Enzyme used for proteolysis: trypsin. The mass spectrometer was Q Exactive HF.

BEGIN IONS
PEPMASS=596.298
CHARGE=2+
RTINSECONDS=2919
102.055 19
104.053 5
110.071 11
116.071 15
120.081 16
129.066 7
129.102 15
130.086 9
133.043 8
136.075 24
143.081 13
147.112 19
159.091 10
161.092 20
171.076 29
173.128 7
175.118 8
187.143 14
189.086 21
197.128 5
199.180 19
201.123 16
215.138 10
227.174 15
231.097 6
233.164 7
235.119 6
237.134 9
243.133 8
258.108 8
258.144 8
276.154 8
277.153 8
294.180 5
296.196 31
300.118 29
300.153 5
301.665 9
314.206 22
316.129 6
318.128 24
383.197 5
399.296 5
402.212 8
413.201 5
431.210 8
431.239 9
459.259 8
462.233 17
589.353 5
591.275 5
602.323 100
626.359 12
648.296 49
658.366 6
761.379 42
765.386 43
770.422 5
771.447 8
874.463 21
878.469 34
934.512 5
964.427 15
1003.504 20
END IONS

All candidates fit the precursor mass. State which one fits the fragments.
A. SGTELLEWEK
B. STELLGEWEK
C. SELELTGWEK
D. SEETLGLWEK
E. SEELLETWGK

The answer is B. Series b and y, matched ions: 4 for A, 11 for B, 3 for C, 3 for D and 1 for E.

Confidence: secure
Matched peaks: imm(E) = 102.055; y1-H2O = 129.102; y1-NH3 = 130.086; y1 = 147.112; imm(W) = 159.091; a2 = 161.092; b2-H2O = 171.076; b2 = 189.086; y2-H2O = 258.144; y2 = 276.154; b3-H2O = 300.118; internal LGE = 300.153; b3 = 318.128; b4-H2O = 413.201; b4 = 431.210; y3 = 462.233; y4 = 591.275; y5 = 648.296; y6 = 761.379; y7 = 874.463; y8 = 1003.504
Looks chimeric with: LSILYPATTGR, 2+, precursor 596.34. Ions: y1 = 175.118; b2 = 201.123; b3 = 314.206; y6 = 602.323; y7 = 765.386; y8 = 878.469